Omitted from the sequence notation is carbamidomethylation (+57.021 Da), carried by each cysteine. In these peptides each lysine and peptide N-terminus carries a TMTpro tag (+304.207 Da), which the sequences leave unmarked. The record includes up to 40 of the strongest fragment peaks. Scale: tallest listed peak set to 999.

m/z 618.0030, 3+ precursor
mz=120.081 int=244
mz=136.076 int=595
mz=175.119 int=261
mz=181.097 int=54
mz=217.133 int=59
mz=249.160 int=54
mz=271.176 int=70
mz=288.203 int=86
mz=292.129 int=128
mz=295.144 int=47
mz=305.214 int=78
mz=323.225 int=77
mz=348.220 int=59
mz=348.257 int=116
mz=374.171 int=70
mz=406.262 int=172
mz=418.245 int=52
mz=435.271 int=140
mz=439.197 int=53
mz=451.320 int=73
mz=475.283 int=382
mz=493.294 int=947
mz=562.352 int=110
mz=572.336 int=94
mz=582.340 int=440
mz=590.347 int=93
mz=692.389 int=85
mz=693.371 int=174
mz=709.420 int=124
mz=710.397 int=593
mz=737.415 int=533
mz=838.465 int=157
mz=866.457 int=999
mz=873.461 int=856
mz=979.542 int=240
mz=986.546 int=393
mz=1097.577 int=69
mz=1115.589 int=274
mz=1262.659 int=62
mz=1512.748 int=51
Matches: {"TSPFELYQFFIR": "very high"}
Mods: only the fixed ones
Molecular formula: C84[13C]7H131N17[15N]2O22
Share of listed intensity explained: 93%
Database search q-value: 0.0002
Source protein: Tyrosine--tRNA ligase, mitochondrial (Yars2, Q5I0L3)
Taxon: Rattus norvegicus
What each peak is:
175.119 y1
288.203 y2
435.271 y3
582.340 y4
710.397 y5
873.461 y6
986.546 y7
1115.589 y8
1262.659 y9
406.262 b1
493.294 b2
590.347 b3
737.415 b4
866.457 b5
979.542 b6
271.176 y2-NH3
418.245 y3-NH3
693.371 y5-NH3
1097.577 y8-H2O
475.283 b2-H2O
572.336 b3-H2O
562.352 a3
709.420 a4
838.465 a5
292.129 int YQ
295.144 int FF
374.171 int PFE
439.197 int YQF
120.081 F immonium
136.076 Y immonium
305.214 whole tag

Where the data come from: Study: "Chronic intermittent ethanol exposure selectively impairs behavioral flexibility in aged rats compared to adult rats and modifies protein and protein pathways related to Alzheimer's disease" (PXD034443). The sample was sourced from Rattus norvegicus. Sample conditions: material: hippocampus; time: aged (70 weeks old at start); tmt mix: ethanol gavage and water gavage rats; fraction: 21. Proteins were proteolysed with trypsin. Analysis was carried out on Q Exactive HF.